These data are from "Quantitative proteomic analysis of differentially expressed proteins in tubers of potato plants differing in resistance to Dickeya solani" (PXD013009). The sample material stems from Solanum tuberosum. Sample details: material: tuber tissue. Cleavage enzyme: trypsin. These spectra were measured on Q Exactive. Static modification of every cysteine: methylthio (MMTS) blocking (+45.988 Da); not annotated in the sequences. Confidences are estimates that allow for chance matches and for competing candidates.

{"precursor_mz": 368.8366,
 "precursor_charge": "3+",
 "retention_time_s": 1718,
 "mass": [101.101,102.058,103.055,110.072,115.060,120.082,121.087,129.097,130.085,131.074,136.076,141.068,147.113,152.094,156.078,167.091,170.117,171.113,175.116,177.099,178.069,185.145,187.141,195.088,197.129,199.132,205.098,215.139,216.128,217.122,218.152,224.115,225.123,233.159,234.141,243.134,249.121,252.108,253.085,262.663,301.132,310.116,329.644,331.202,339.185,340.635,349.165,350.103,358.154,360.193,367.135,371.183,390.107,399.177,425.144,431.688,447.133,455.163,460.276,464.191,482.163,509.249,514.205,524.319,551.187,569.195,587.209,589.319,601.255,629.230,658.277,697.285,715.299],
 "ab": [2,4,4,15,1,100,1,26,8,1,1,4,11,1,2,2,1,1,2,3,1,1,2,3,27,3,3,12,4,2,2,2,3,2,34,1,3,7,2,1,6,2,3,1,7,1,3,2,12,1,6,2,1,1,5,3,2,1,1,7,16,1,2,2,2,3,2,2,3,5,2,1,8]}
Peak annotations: 147.113 -> y1 +K, 234.141 -> y2 +S, 464.191 -> y4 +DD, 601.255 -> y5 +H, 301.132 -> y5^2, 658.277 -> y6 +G, 329.644 -> y6^2, 715.299 -> y7 +G, 358.154 -> y7^2, 431.688 -> y8^2 +F, 243.134 -> b2 +EL, 130.085 -> y1-17, 217.122 -> y2-17, 697.285 -> y7-18, 225.123 -> b2-18, 215.139 -> a2, 167.091 -> GH-28 internal, 195.088 -> GH internal, 205.098 -> FG internal, 252.108 -> GGH internal, 310.116 -> GHD internal, 367.135 -> GGHD internal, 399.177 -> FGGH internal, 425.144 -> GHDD internal, 110.072 -> immonium H, 120.082 -> immonium F
Sequence: ELFGGHDDSK (0.99)
Chemical formula: C47H69N13O18
Theoretical neutral mass: 1103.4884 Da
Error: -0.3 ppm
Cleavages seen: 7 of 9
Observed mass: 1103.488 Da
Order not shown by the fragments: E1-L2